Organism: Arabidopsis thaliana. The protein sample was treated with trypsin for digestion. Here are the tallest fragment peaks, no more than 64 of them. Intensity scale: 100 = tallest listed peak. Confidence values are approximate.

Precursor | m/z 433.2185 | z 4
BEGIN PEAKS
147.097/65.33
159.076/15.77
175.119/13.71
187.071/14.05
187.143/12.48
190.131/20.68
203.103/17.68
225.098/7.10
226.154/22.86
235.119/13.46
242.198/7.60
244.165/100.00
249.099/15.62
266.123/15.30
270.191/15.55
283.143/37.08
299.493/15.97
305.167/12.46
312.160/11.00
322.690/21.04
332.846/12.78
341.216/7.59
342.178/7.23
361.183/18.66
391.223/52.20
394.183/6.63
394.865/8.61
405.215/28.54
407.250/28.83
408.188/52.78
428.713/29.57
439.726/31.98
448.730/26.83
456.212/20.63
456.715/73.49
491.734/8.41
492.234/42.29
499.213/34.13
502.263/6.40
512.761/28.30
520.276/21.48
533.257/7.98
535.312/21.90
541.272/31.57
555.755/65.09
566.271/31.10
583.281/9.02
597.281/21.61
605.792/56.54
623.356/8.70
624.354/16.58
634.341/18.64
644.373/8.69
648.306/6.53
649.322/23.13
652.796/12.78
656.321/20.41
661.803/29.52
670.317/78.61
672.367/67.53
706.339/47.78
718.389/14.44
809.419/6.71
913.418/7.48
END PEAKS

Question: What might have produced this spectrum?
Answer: RLHQHHSQGEEFPK [almost certain, 99%]

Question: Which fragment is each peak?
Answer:
- 159.076: internal GE-CO
- 187.071: internal GE
- 225.098: internal HS
- 226.154: y2-H2O
- 242.198: a2
- 244.165: y2
- 266.123: internal HQ
- 270.191: b2
- 299.493: b7 3+
- 342.178: b8 3+
- 361.183: b9 3+
- 405.215: b6 2+
- 407.250: b3
- 428.713: prec-H2O 4+
- 439.726: b7-H2O 2+
- 448.730: b7 2+
- 502.263: y4-H2O
- 512.761: b8 2+
- 520.276: y4
- 535.312: b4
- 541.272: b9 2+
- 597.281: b10-NH3 2+
- 605.792: b10 2+
- 644.373: a5
- 649.322: y5
- 661.803: b11-NH3 2+
- 670.317: b11 2+
- 672.367: b5
- 706.339: y6
- 809.419: b6